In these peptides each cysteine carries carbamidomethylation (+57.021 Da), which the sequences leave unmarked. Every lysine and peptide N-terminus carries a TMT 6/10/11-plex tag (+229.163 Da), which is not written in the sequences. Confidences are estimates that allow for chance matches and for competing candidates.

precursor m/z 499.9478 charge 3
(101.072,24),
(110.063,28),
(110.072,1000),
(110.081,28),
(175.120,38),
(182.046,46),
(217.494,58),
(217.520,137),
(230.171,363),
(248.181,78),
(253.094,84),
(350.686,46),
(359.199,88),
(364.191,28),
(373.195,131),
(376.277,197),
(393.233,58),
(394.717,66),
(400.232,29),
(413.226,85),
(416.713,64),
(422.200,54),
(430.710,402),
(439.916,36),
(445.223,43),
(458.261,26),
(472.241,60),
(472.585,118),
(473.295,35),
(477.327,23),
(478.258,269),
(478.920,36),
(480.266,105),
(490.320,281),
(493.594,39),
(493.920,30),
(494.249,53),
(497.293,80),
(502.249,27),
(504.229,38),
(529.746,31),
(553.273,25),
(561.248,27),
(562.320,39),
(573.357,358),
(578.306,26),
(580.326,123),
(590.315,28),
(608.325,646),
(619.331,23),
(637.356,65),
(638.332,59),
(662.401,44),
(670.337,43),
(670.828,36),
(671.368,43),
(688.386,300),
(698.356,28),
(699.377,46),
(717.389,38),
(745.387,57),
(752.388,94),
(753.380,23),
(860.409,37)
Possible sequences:
1) FNAHHGQTK	strong
Modifications: only the fixed ones
Precursor error: -2.5 ppm
Bonds covered: 5 of 8
Fragment annotation:
imm H: 110.072
intact tag: 230.171
y1: 376.277
b4: 699.377
y4: 662.401
b3: 562.320
y5^2: 400.232
b7-H2O^2: 502.249
b8-NH3^2: 553.273
imm Q: 101.072
y2: 477.327
Probable co-eluting peptide: YSQHDM[+15.9949]NK (3+, m/z 499.59): b2 480.266, y2 490.320, b3 608.325, y3 637.356, b4 745.387, b5 860.409

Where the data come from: The analysed material came from Rattus norvegicus. Sample details: material: adenohypophysis; multiplexed conditions: negative control and GnRH (gonadorelin) treated. Digest: trypsin. Data were collected with HCD fragmentation on Q Exactive HF.